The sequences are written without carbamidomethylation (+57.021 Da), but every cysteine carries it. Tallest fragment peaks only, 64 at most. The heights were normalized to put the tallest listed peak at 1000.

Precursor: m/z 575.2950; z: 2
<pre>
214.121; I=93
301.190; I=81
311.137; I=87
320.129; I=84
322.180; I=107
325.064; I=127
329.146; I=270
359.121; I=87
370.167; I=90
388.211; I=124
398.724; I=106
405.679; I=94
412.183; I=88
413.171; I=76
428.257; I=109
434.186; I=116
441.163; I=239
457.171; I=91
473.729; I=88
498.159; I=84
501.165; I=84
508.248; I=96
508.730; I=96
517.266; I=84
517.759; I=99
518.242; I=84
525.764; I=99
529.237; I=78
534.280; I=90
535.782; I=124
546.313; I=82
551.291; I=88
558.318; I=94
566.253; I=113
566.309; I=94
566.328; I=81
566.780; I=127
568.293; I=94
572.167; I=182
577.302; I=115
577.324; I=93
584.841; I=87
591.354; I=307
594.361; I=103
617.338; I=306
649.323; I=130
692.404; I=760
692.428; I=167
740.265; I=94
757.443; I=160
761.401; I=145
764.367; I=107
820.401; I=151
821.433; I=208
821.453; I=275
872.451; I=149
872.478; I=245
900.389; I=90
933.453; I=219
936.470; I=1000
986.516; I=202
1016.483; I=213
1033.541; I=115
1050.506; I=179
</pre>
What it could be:
1. VNDETM[Oxidation]ALLK | 99%
PTMs: oxidation on M6
Theoretical neutral mass: 1148.5747 Da
Share of listed intensity explained: 43%
Cleavages seen: 5 of 9
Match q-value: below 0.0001
Protein: Glucose-6-phosphate isomerase (pgi, Q57F73)
Organism: Brucella abortus
Order taken from the database: M6-K10
Fragment ions: 214.121 b2 | 311.137 b3-H2O | 320.129 internal-TM[Oxidation]A | 329.146 b3 | 359.121 internal-NDE | 441.163 b4-NH3 | 525.764 y9 2+ | 566.780 parent-NH3 2+ | 591.354 y5 | 692.404 y6 | 757.443 y7-CH4SO | 821.453 y7 | 872.478 y8-CH4SO | 936.470 y8 | 986.516 y9-CH4SO | 1050.506 y9

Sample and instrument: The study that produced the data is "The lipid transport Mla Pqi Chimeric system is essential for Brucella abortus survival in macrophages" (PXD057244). The sample was sourced from Brucella abortus. Recorded for this sample: material: cell lysate; extract: Strep-tag affinity pull-down of MpcA (MagStrep XT beads). The proteins underwent trypsin digestion. Measured on timsTOF Pro.